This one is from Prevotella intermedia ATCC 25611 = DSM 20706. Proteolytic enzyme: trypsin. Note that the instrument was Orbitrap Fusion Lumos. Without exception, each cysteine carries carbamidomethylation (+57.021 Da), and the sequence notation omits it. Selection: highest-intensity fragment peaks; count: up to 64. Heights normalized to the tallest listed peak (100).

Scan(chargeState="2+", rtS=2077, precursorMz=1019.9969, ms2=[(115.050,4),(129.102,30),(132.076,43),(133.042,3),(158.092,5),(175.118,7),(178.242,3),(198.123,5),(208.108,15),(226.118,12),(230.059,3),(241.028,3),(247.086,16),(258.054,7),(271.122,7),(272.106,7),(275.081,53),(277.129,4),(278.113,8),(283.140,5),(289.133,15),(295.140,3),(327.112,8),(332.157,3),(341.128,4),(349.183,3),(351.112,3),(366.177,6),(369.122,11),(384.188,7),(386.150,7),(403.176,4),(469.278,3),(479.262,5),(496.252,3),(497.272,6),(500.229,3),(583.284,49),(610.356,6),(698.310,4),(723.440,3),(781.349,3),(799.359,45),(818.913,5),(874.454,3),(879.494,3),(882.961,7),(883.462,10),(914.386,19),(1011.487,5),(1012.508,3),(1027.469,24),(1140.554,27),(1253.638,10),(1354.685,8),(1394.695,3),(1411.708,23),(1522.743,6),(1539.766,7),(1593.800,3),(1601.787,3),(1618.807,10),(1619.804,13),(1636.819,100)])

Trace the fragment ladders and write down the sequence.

Charge 2+ and m/z 1019.9969 put the neutral mass of the precursor at 2037.979 Da.

In the y series, reading runs from the C-terminus and begins at water plus a proton (19.018):
y1 175.118: +156.100 = R
y3 349.183: +174.065 = a mass that would fit S + S
y4 496.252: +147.069 = F
y5 583.284: +87.032 = S
y6 698.310: +115.026 = D
y7 799.359: +101.049 = T
y8 914.386: +115.027 = D
y9 1027.469: +113.083 = L/I
y10 1140.554: +113.085 = L/I
y11 1253.638: +113.084 = L/I
y12 1354.685: +101.047 = T
y13 1411.708: +57.023 = G
y14 1539.766: +128.058 = Q
y15 1636.819: +97.053 = P
Whole peptide (MH+) minus the last y ion: 402.17 = a stretch of undetermined residues

Series: b; read from: N-terminus; start: a proton (1.007):
b2 275.081: +274.074 = possibly C(+57.02) + N (order not shown)
b3 403.176: +128.095 = K
b4 500.229: +97.053 = P

What the steps support is <gap 274.074>KPQGTLLLDTDSF<gap 174.065>R; they leave the rest open. L stands for leucine or isoleucine, which have the same mass.

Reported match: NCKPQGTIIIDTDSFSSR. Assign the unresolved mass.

274.074 = NC(+57.02) (calculated 274.074)
174.065 = SS (calculated 174.064)
Peptide mass: 2037.979 Da (calculated).

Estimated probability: 99%
Matched peaks:
175.118 → y1
349.183 → y3
496.252 → y4
583.284 → y5
698.310 → y6
799.359 → y7
914.386 → y8
1027.469 → y9
1140.554 → y10
1253.638 → y11
1354.685 → y12
1411.708 → y13
1539.766 → y14
1636.819 → y15
818.913 → y15^2
882.961 → y16^2
275.081 → b2
403.176 → b3
500.229 → b4
158.092 → y1-17
332.157 → y3-17
781.349 → y7-18
1522.743 → y14-17
1618.807 → y15-18
1619.804 → y15-17
874.454 → y16-17^2
258.054 → b2-17
386.150 → b3-17
247.086 → a2
1011.487 → precursor-17^2
198.123 → internal PQ-28
226.118 → internal PQ
283.140 → internal PQG
289.133 → internal CK
384.188 → internal PQGT
497.272 → internal PQGTI
610.356 → internal PQGTII
133.042 → imm. C(cam)
883.462 → y16^2 M+1